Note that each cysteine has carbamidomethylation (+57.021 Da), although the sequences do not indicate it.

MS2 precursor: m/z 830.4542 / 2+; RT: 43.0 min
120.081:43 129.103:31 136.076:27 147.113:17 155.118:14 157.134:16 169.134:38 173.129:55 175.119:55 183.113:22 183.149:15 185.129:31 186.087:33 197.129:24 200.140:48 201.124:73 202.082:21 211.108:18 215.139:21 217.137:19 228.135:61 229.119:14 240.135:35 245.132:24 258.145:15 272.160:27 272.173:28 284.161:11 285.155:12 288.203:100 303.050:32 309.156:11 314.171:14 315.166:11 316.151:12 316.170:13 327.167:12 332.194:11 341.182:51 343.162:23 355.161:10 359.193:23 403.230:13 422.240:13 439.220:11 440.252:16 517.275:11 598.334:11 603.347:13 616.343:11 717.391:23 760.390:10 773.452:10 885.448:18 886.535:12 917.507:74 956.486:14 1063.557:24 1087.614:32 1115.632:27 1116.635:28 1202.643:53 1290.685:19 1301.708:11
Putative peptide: GSITVDGISLTVNDLR 0.99
Elemental formula: C70H122N20O26
Calculated monoisotopic mass: 1658.8839 Da
Share of listed intensity explained: 36%
Measured neutral mass: 1658.894 Da
Residues whose order the peaks leave open: G1-I3, G7-I8, S9-L10
What each peak is:
* 175.119 = y1
* 288.203 = y2
* 403.230 = y3
* 517.275 = y4
* 616.343 = y5
* 717.391 = y6
* 917.507 = y8
* 1087.614 = y10
* 1202.643 = y11
* 1301.708 = y12
* 258.145 = b3
* 359.193 = b4
* 598.334 = y5-H2O
* 240.135 = b3-H2O
* 341.182 = b4-H2O
* 440.252 = b5-H2O
* 315.166 = int(TVN)
* 316.151 = int(TVD)
* 343.162 = int(NDL)

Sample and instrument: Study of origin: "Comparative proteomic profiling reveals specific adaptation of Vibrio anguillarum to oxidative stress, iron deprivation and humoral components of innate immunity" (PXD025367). Source organism: Vibrio anguillarum. The study examines how the fish pathogen Vibrio anguillarum adapts its proteome to conditions mimicking vibriosis: growth phase, oxidative stress, iron limitation and exposure to salmon serum (complement). Cell pellets and secretomes were profiled by label-free proteomics. The digestion used trypsin. Spectra were acquired by HCD fragmentation; the instrument was Q Exactive.